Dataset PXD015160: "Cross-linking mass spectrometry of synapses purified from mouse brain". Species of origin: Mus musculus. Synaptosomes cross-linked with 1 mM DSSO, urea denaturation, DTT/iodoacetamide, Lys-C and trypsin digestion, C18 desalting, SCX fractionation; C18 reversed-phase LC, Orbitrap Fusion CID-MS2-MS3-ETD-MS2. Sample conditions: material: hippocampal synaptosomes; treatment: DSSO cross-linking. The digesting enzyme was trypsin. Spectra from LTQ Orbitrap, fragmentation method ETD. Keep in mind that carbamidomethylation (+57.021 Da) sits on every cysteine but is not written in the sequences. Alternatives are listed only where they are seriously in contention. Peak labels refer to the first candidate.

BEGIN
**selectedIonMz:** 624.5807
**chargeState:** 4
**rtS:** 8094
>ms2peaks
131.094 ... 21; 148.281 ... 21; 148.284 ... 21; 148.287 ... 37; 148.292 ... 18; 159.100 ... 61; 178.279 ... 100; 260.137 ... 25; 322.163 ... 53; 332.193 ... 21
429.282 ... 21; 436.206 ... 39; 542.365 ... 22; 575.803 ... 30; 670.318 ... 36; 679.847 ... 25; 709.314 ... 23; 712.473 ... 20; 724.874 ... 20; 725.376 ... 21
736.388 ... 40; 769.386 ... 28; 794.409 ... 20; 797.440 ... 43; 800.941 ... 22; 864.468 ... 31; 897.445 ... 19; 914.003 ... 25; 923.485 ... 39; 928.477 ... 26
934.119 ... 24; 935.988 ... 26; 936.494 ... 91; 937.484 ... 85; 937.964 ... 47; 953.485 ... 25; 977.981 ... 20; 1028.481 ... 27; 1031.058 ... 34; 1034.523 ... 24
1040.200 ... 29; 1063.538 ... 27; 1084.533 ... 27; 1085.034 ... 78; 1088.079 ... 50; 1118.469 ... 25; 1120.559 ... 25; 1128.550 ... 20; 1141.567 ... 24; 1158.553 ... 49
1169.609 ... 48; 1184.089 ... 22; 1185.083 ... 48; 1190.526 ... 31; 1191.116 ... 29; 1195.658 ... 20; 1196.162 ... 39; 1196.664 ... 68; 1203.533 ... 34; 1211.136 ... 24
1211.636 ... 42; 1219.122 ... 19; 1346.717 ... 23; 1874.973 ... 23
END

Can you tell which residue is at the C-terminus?
R, that is, arginine.

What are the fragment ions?
159.100 -> z1, 322.163 -> z2, 429.282 -> c4, 436.206 -> z3, 542.365 -> c5, 575.803 -> z9++, 670.318 -> z5, 712.473 -> c7, 769.386 -> z6, 864.468 -> c15++, 897.445 -> z7, 914.003 -> c16++, 977.981 -> z16++, 1031.058 -> c18++, 1034.523 -> z17++, 1088.079 -> c19++, 1169.609 -> c20++, 1346.717 -> c12

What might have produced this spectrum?
- VLAQLLGM[Oxidation]VCEVRPQVHPNYR (confidence 0.99)

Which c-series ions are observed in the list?
c4, c5, c7, c12, c15, c16, c18, c19 and c20.